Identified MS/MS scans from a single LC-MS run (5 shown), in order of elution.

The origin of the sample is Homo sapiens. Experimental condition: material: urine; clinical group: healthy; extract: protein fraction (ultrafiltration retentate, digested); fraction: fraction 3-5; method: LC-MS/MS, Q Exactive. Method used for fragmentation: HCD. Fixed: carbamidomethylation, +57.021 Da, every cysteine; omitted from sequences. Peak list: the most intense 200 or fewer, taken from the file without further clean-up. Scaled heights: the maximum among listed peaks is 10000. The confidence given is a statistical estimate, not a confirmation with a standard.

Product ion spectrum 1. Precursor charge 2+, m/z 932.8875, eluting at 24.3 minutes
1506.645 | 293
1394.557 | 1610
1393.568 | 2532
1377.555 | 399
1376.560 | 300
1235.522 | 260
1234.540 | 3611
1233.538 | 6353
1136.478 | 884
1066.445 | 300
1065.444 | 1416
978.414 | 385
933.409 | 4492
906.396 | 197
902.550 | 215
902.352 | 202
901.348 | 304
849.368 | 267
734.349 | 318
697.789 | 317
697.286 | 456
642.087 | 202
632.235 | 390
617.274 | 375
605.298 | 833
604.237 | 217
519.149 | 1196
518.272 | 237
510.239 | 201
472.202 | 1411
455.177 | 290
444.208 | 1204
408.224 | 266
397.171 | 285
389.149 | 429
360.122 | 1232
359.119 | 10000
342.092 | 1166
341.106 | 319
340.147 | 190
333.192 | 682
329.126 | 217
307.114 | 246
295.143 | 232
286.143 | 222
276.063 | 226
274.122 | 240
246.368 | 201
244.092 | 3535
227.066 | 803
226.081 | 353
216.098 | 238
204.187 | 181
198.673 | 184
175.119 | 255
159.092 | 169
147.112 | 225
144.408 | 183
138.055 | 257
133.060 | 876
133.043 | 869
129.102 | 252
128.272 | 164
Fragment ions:
mz,ion
147.112,y1 +K
333.192,y2 +W
518.272,y4 +GQ
605.298,y5 +S
734.349,y6 +E
849.368,y7 +D
978.414,y8 +E
1065.444,y9 +S
1136.478,y10 +A
1233.538,y11 +P
617.274,y11++
1393.568,y12 +C
697.286,y12++
1506.645,y13 +I
244.092,b2 +DQ
359.119,b3 +D
472.202,b4 +I
632.235,b5 +C
129.102,y1-H2O
1376.560,y12-NH3
226.081,b2-H2O
227.066,b2-NH3
341.106,b3-H2O
342.092,b3-NH3
455.177,b4-NH3
216.098,a2
444.208,a4
604.237,a5
274.122,int. IC
329.126,int. CPA
389.149,int. DIC
133.043,immonium C(cam)
159.092,immonium W
360.122,b3 M+1
697.789,y12++ M+1
1066.445,y9 M+1
1234.540,y11 M+1
1377.555,y12-NH3 M+1
Proposed peptides:
1) DQDICPASEDESGQWK | almost certain
Protein match: Glutamyl aminopeptidase (ENPEP, Q07075)
Protein positions: 74-89
Precursor neutral mass: 1863.760 Da

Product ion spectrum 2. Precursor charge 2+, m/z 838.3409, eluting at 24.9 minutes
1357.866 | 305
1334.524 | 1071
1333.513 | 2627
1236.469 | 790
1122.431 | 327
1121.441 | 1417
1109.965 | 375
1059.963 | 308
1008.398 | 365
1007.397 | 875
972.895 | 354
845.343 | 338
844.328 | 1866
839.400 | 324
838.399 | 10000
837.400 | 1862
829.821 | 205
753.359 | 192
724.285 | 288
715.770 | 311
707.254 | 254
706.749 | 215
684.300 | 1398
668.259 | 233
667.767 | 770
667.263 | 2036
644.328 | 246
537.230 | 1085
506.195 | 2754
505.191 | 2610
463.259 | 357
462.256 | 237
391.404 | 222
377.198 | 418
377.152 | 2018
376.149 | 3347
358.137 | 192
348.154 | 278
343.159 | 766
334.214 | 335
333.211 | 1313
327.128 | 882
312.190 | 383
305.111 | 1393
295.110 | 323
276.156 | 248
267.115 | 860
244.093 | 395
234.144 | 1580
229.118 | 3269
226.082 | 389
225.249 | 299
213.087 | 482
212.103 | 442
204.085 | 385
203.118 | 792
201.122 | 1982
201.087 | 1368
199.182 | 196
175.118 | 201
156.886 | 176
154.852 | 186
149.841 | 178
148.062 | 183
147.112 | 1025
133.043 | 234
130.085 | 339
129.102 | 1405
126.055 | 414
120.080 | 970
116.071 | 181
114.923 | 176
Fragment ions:
mz,ion
147.112,y1 +K
276.156,y2 +E
377.198,y3 +T
537.230,y4 +C
684.300,y5 +F
844.328,y6 +C
1007.397,y7 +Y
1121.441,y8 +N
1236.469,y9 +D
1333.513,y10 +P
667.263,y10++
724.285,y11++ +N
229.118,b2 +VE
343.159,b3 +N
129.102,y1-H2O
130.085,y1-NH3
715.770,y11-NH3++
1122.431,b9-NH3
201.122,a2
829.821,precursor-NH3++
212.103,int. NP
213.087,int. PD
226.082,int. EN-H2O
244.093,int. EN
327.128,int. NPD
120.080,immonium F
133.043,immonium C(cam)
667.767,y10++ M+1
1008.398,y7 M+1
1334.524,y10 M+1
Proposed peptides:
1) VENPDNYCFCTEK | almost certain
Protein match: Platelet glycoprotein 4 (CD36, P16671)
Protein positions: 304-316
Precursor neutral mass: 1674.667 Da

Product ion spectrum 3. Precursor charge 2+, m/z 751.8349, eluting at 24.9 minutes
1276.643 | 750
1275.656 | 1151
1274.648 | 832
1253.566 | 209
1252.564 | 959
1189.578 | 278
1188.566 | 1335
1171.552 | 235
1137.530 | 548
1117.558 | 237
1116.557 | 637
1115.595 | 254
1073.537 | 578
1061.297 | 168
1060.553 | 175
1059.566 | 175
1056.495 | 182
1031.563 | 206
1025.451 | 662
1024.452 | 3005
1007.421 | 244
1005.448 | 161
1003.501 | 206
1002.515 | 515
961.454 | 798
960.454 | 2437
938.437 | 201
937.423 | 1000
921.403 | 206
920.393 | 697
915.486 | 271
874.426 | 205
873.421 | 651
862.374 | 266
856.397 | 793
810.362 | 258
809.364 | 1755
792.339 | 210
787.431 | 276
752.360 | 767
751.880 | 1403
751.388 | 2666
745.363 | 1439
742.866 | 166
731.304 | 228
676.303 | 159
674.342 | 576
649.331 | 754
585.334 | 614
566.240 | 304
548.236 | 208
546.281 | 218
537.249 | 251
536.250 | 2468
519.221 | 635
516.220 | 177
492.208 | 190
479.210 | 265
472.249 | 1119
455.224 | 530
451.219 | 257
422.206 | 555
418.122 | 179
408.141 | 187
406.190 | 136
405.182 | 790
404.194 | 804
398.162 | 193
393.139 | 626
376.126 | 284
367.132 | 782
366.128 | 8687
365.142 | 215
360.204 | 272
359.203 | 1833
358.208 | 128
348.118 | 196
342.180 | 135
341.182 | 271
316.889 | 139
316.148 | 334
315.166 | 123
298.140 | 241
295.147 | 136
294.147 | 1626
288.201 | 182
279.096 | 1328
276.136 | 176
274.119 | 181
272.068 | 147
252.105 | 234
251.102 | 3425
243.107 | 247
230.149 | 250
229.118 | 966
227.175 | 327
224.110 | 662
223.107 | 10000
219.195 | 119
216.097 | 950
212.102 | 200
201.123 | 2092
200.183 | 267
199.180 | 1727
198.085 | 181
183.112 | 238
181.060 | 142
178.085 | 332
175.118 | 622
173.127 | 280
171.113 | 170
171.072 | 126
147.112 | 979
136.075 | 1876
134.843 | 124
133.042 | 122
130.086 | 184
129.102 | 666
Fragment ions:
mz,ion
147.112,y1 +K
294.147,y2 +M[Oxidation]
422.206,y3 +Q
536.250,y4 +N
649.331,y5 +I
809.364,y6 +C
405.182,y6++
937.423,y7 +Q
1024.452,y8 +S
1137.530,y9 +L
1252.564,y10 +D
251.102,b2 +SY
366.128,b3 +D
479.210,b4 +L
566.240,b5 +S
129.102,y1-H2O
130.086,y1-NH3
230.149,y2-CH4SO
276.136,y2-H2O
358.208,y3-CH4SO
404.194,y3-H2O
472.249,y4-CH4SO
519.221,y4-NH3
585.334,y5-CH4SO
745.363,y6-CH4SO
792.339,y6-NH3
873.421,y7-CH4SO
920.393,y7-NH3
960.454,y8-CH4SO
1007.421,y8-NH3
1073.537,y9-CH4SO
1188.566,y10-CH4SO
348.118,b3-H2O
548.236,b5-H2O
223.107,a2
451.219,a4
173.127,int. LS-CO
183.112,int. LS-H2O
198.085,int. SQ-H2O
201.123,int. LS
216.097,int. SQ
229.118,int. DL
243.107,int. NQ
274.119,int. CI
279.096,int. YD
298.140,int. DLS-H2O
316.148,int. DLS
376.126,int. SQC
516.220,int. QCIN
133.042,immonium C(cam)
136.075,immonium Y
224.110,a2 M+1
252.105,b2 M+1
295.147,y2 M+1
367.132,b3 M+1
537.249,y4 M+1
810.362,y6 M+1
874.426,y7-CH4SO M+1
921.403,y7-NH3 M+1
961.454,y8-CH4SO M+1
1025.451,y8 M+1
1189.578,y10-CH4SO M+1
1253.566,y10 M+1
Proposed peptides:
1) SYDLSQCINQM[Oxidation]K | almost certain
Protein match: Golgi membrane protein 1 (GOLM1, Q8NBJ4)
Protein positions: 153-164
Precursor neutral mass: 1501.655 Da

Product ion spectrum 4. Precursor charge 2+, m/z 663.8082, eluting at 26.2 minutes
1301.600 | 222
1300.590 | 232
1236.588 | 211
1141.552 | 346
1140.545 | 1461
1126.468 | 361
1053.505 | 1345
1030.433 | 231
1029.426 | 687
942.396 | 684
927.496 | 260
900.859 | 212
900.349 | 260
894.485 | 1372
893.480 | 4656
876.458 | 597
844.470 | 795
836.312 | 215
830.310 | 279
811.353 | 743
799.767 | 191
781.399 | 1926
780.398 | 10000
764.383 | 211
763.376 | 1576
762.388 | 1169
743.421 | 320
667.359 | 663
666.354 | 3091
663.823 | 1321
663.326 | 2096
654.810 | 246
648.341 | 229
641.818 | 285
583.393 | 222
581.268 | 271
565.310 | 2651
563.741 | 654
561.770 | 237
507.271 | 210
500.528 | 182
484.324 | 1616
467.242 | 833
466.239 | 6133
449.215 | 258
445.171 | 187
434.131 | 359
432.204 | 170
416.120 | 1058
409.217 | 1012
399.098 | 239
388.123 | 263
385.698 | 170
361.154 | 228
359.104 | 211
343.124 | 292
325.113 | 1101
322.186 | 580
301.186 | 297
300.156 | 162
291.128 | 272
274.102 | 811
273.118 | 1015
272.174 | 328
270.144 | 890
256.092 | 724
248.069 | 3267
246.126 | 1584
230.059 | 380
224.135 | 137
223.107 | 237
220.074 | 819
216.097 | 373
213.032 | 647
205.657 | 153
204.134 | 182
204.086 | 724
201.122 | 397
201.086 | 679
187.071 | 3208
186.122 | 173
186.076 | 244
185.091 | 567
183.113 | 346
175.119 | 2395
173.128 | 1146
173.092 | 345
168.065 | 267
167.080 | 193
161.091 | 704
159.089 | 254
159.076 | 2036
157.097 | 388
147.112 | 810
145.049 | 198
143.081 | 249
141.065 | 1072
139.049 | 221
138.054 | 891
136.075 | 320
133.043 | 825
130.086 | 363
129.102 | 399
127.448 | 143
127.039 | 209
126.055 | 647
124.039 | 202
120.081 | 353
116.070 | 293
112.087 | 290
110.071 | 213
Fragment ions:
mz,ion
175.119,y1 +R
322.186,y2 +F
409.217,y3 +S
466.239,y4 +G
565.310,y5 +V
666.354,y6 +T
780.398,y7 +N
893.480,y8 +I
1053.505,y9 +C
1140.545,y10 +S
187.071,b2 +GE
274.102,b3 +S
434.131,b4 +C
449.215,y4-NH3
648.341,y6-H2O
762.388,y7-H2O
763.376,y7-NH3
876.458,y8-NH3
561.770,y10-H2O++
256.092,b3-H2O
416.120,b4-H2O
159.076,a2
129.102,int. VG-CO
157.097,int. VG
173.128,int. TV-CO
183.113,int. TV-H2O
201.122,int. TV
216.097,int. NT
220.074,int. SC-CO
230.059,int. SC-H2O
248.069,int. SC
361.154,int. SCI
112.087,immonium R-NH3
120.081,immonium F
133.043,immonium C(cam)
467.242,y4 M+1
667.359,y6 M+1
764.383,y7-NH3 M+1
781.399,y7 M+1
894.485,y8 M+1
1141.552,y10 M+1
Proposed peptides:
1) GESCINTVGSFR | almost certain
Protein match: Fibulin-1 (FBLN1, P23142)
Protein positions: 230-241
Precursor neutral mass: 1325.602 Da

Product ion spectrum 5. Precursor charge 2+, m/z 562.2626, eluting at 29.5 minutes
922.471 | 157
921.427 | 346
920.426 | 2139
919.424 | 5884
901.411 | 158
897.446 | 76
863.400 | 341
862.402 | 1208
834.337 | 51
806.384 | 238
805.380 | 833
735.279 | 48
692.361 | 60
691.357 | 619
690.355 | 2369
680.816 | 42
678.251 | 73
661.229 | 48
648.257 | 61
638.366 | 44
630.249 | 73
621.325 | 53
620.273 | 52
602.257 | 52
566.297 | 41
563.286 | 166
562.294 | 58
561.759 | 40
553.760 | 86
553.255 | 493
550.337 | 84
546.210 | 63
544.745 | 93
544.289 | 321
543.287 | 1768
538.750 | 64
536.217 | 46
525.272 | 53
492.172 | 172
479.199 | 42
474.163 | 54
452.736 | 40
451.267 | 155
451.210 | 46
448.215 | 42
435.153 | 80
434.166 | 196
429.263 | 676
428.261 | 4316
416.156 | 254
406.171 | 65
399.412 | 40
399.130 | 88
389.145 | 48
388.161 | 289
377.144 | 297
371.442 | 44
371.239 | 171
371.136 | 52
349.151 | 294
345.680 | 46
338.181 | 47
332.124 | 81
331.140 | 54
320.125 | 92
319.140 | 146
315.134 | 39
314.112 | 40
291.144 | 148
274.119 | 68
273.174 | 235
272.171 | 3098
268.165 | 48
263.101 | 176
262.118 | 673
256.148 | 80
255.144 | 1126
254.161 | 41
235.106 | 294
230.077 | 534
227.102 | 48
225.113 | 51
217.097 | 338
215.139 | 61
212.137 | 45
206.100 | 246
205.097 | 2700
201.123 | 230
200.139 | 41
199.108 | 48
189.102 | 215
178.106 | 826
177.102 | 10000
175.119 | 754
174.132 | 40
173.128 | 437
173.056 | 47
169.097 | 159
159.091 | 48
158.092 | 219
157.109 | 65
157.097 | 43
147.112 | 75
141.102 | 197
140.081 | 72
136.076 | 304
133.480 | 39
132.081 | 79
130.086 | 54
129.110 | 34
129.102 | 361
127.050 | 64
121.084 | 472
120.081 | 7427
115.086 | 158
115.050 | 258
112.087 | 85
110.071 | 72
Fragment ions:
mz,ion
175.119,y1 +R
272.171,y2 +P
371.239,y3 +V
428.261,y4 +G
543.287,y5 +D
690.355,y6 +F
345.680,y6++
805.380,y7 +D
862.402,y8 +G
919.424,y9 +G
205.097,b2 +GF
262.118,b3 +G
319.140,b4 +G
434.166,b5 +D
157.109,y1-H2O
158.092,y1-NH3
254.161,y2-H2O
255.144,y2-NH3
525.272,y5-H2O
901.411,y9-H2O
451.210,y9-H2O++
416.156,b5-H2O
678.251,b7-H2O
735.279,b8-H2O
834.337,b9-H2O
177.102,a2
291.144,a4
406.171,a5
553.255,precursor-H2O++
115.050,int. GG
129.102,int. GV-CO
157.097,int. GV
173.056,int. GD
230.077,int. GGD
235.106,int. DF-CO
263.101,int. DF
320.125,int. GDF
377.144,int. FGGD
435.153,int. GDFD
112.087,immonium R-NH3
120.081,immonium F
121.084,immonium F M+1
178.106,a2 M+1
206.100,b2 M+1
256.148,y2-NH3 M+1
273.174,y2 M+1
429.263,y4 M+1
544.289,y5 M+1
553.760,precursor-H2O++ M+1
691.357,y6 M+1
692.361,y6 M+2
806.384,y7 M+1
863.400,y8 M+1
920.426,y9 M+1
921.427,y9 M+2
Proposed peptides:
1) GFGGDFDGVPR | almost certain
Protein match: Dipeptidase 1 (DPEP1, P16444)
Protein positions: 300-310
Precursor neutral mass: 1122.511 Da